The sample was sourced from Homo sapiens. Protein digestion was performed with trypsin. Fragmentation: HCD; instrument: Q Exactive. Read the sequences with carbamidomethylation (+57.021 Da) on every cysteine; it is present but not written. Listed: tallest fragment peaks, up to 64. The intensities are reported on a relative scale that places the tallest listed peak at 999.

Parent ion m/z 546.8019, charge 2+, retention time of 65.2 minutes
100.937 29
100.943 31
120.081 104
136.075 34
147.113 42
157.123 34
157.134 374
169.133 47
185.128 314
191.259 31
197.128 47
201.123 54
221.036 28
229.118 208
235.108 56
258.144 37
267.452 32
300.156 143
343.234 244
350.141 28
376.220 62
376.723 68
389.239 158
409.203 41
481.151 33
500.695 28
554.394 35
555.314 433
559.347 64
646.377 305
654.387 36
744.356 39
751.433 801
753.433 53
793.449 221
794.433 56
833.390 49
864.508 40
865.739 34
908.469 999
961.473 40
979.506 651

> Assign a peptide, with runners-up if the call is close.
{"IADFSGLLEK": 0.99}

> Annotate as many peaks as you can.
- imm F, 120.081
- y1, 147.113
- a2, 157.134
- b2, 185.128
- FS internal, 235.108
- y2-18, 258.144
- b3, 300.156
- y3, 389.239
- y5, 559.347
- y6, 646.377
- y7, 793.449
- y8, 908.469
- y9, 979.506

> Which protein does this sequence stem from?
Alpha-fetoprotein (AFP, P02771), residues 572 to 581.